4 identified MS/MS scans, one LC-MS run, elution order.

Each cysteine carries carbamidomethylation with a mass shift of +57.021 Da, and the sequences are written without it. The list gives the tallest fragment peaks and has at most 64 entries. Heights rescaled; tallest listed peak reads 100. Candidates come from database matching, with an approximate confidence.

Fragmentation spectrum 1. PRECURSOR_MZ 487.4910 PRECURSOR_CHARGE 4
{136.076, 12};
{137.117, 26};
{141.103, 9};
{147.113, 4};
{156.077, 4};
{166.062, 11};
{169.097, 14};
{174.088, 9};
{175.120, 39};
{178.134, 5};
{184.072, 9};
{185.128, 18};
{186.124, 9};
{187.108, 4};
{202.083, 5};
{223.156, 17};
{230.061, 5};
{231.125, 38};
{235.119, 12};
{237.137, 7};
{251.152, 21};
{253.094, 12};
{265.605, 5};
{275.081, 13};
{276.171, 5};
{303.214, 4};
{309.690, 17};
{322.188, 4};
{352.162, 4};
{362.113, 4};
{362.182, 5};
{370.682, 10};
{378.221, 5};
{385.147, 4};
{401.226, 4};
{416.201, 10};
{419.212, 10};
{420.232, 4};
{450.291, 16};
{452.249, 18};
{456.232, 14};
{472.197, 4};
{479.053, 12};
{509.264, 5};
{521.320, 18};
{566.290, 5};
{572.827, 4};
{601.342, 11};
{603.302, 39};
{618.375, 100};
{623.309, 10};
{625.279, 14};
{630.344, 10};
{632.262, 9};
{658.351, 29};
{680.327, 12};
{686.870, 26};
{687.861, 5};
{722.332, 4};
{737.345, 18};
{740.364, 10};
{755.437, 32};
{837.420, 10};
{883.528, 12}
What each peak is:
m/z 175.120: y1
m/z 303.214: y2
m/z 450.291: y3
m/z 521.320: y4
m/z 618.375: y5
m/z 309.690: y5^2+
m/z 755.437: y6
m/z 378.221: y6^2+
m/z 883.528: y7
m/z 572.827: y10^2+
m/z 601.342: y11^2+
m/z 401.226: y11^3+
m/z 420.232: y12^3+
m/z 658.351: y13^2+
m/z 686.870: y14^2+
m/z 202.083: b2
m/z 362.113: b3
m/z 184.072: b2-18
m/z 174.088: a2
m/z 141.103: int. PA-28
m/z 169.097: int. PA
m/z 235.119: int. HP
m/z 275.081: int. CN
m/z 276.171: int. FK
Putative peptide: NSCNVGGGGGGFKHPAFKR
Probability correct: 0.99
Formula: C83H127N29O24S | Order not shown by the fragments: N1-S2, N4-V5, G10-F12

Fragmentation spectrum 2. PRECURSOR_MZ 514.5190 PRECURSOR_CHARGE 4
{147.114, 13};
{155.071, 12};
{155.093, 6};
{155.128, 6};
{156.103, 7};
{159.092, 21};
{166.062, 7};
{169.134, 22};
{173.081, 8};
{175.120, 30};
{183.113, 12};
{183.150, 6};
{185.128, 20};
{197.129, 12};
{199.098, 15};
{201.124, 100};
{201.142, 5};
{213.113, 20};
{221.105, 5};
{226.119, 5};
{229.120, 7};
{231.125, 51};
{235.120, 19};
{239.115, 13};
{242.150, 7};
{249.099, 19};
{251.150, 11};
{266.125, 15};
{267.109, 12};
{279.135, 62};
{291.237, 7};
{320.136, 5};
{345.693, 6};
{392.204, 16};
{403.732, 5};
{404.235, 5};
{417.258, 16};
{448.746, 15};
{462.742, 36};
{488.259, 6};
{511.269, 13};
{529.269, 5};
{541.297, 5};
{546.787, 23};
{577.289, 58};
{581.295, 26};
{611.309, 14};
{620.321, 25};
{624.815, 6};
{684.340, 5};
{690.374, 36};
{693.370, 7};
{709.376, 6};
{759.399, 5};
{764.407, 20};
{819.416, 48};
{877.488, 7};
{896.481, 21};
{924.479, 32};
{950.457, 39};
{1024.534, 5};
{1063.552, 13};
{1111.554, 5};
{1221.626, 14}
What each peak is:
m/z 175.120: y1
m/z 417.258: y3
m/z 577.289: y4
m/z 690.374: y5
m/z 345.693: y5^2+
m/z 819.416: y6
m/z 950.457: y7
m/z 1063.552: y8
m/z 1221.626: y10
m/z 611.309: y10^2+
m/z 709.376: y12^2+
m/z 229.120: b2
m/z 620.321: b6-18
m/z 201.124: a2
Putative peptide: DLSGKHPVSALMEICNKR
Probability correct: 0.99
Formula: C86H147N27O27S2 | Order not shown by the fragments: D1-L2, S3-H6, P7-V8, S9-A10, N16-K17

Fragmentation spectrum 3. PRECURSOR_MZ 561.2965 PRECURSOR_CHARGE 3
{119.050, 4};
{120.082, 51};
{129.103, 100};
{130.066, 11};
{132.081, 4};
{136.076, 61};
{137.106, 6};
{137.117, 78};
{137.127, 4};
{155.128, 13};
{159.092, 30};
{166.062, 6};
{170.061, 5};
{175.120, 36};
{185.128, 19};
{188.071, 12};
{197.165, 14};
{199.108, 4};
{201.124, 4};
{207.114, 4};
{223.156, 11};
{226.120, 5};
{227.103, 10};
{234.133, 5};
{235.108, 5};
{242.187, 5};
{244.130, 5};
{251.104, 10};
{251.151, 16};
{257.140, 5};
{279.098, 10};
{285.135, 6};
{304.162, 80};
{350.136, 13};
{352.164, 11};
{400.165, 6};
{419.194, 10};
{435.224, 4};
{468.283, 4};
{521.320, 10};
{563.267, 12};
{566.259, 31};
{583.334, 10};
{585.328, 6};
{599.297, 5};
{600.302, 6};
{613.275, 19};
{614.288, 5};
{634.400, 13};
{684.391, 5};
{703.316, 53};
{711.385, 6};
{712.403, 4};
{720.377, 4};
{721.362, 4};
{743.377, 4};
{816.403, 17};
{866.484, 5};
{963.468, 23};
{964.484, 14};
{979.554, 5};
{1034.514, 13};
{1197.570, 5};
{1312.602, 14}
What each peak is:
m/z 175.120: y1
m/z 304.162: y2
m/z 419.194: y3
m/z 566.259: y4
m/z 703.316: y5
m/z 352.164: y5^2+
m/z 816.403: y6
m/z 963.468: y7
m/z 1034.514: y8
m/z 1197.570: y9
m/z 599.297: y9^2+
m/z 1312.602: y10
m/z 242.187: b2
m/z 866.484: b7
m/z 979.554: b8
m/z 468.283: b4-17
m/z 207.114: int. YA-28
m/z 223.156: int. IH-28
m/z 235.108: int. YA
m/z 244.130: int. KD
m/z 251.104: int. DY-28
m/z 251.151: int. IH
m/z 257.140: int. HF-28
m/z 279.098: int. DY
m/z 285.135: int. HF
m/z 350.136: int. DYA
m/z 400.165: int. HFD
m/z 120.082: F immonium
m/z 136.076: Y immonium
Putative peptide: KLKDYAFIHFDER
Probability correct: 0.99
Formula: C79H116N20O21 | Order not shown by the fragments: K1-L2

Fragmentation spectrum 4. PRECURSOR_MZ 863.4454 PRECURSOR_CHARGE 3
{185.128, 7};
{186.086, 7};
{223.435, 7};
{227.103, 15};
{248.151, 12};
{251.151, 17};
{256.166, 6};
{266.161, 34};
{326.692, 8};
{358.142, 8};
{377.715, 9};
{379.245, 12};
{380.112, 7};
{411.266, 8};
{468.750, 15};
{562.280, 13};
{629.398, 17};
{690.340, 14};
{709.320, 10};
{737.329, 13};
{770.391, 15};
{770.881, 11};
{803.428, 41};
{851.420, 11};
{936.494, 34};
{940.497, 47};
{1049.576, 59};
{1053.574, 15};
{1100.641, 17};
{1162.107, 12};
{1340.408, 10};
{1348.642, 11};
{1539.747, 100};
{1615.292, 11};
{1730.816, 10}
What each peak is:
m/z 562.280: y5
m/z 690.340: y6
m/z 803.428: y7
m/z 940.497: y8
m/z 1053.574: y9
m/z 1539.747: y13
m/z 770.391: y13^2+
m/z 266.161: b2
m/z 379.245: b3
m/z 936.494: b9
m/z 468.750: b9^2+
m/z 1049.576: b10
m/z 248.151: b2-18
m/z 185.128: int. AL
m/z 186.086: int. GQ
m/z 227.103: int. PE
m/z 251.151: int. IH
m/z 358.142: int. PEM
m/z 737.329: int. PEMEIH
Putative peptide: HKLVSDGQALPEMEIHLQTNAEK
Probability correct: 0.90
Formula: C111H182N32O37S | Order not shown by the fragments: H1-K2, V4-A9, P11-E14, T19-K23

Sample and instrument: Sample species: Homo sapiens. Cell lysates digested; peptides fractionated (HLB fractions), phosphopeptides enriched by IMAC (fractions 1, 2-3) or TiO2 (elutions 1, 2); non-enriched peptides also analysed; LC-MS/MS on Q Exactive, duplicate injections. Conditions of this sample: material: cultured colon cancer cells; method: Q Exactive LC-MS/MS. Protein digestion was performed with trypsin. Which fragmentation method? HCD.